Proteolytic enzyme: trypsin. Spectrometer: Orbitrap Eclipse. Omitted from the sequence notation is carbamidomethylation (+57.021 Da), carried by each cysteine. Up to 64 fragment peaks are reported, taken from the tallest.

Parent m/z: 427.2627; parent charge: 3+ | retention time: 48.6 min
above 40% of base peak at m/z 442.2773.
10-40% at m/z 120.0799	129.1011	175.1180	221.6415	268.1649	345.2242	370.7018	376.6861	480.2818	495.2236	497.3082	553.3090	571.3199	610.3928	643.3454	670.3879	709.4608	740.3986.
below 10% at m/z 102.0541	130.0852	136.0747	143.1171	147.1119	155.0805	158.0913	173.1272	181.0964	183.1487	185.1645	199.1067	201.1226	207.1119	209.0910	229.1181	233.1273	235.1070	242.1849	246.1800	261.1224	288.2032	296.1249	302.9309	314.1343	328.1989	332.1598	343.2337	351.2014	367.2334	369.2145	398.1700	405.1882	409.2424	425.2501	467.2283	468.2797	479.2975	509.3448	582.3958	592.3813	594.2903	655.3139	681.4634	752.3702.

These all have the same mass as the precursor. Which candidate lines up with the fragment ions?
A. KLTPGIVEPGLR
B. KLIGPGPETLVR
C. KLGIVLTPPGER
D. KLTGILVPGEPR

Selected: A, KLTPGIVEPGLR. The counts of b and y ions that match are 13 for A, 3 for B, 3 for C and 3 for D.

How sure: 99%
Marked peaks: {"175.12": "y1", "288.20": "y2", "345.22": "y3", "442.28": "y4", "221.64": "y4(2+)", "571.32": "y5", "670.39": "y6", "242.18": "b2", "343.23": "b3", "497.31": "b5", "610.39": "b6", "709.46": "b7", "468.28": "b9(2+)", "158.09": "y1-NH3", "328.20": "y3-NH3", "425.25": "y4-NH3", "553.31": "y5-H2O", "479.30": "b5-H2O", "480.28": "b5-NH3", "592.38": "b6-H2O", "582.40": "a6", "681.46": "a7", "155.08": "int PG", "181.10": "int TP-H2O", "199.11": "int TP", "201.12": "int VE-CO", "229.12": "int VE", "268.16": "int PGI", "367.23": "int PGIV", "369.21": "int LTPG", "102.05": "immonium E"}